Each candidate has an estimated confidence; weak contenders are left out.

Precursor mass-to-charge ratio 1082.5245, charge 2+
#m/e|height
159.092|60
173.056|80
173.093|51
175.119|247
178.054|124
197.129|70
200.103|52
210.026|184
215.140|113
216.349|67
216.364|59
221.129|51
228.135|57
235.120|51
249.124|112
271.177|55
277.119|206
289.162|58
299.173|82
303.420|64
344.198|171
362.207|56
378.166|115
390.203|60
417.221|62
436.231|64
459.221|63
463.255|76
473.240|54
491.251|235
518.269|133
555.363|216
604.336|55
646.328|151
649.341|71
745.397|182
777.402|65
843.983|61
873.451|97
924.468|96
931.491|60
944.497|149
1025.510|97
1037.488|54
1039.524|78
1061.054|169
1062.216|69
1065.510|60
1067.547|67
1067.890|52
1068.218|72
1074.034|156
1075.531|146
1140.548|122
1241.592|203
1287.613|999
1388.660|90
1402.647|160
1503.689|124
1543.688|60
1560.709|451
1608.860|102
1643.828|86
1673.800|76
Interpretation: LTFEIGTDPDMAQVQTQNR 99%
Modified residues: none
Chemical formula: C91H146N26O33S
Precursor error: +3.6 ppm
Matched intensity: 61%
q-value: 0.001
Stretches of unproven order: L1-T2, P9-D10
Identified fragments: y1 at 175.119 | b2-18 at 197.129 | internal AQ at 200.103 | b2 at 215.140 | internal TF-28 at 221.129 | internal QV at 228.135 | internal TF at 249.124 | internal FE at 277.119 | y2 at 289.162 | internal AQV at 299.173 | b3-18 at 344.198 | b3 at 362.207 | internal TFE at 378.166 | internal FEI at 390.203 | y3 at 417.221 | a4 at 463.255 | b4-18 at 473.240 | b4 at 491.251 | y4 at 518.269 | b5 at 604.336 | y5 at 646.328 | y6 at 745.397 | y7 at 873.451 | y8 at 944.497 | y9 at 1075.531 | y11 at 1287.613 | y12 at 1402.647 | y13 at 1503.689 | y14-17 at 1543.688 | y14 at 1560.709 | y15 at 1673.800

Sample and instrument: The sample is from Candidatus Nitrospira inopinata. Protease: trypsin. Instrument: Q Exactive HF (fragmentation by HCD).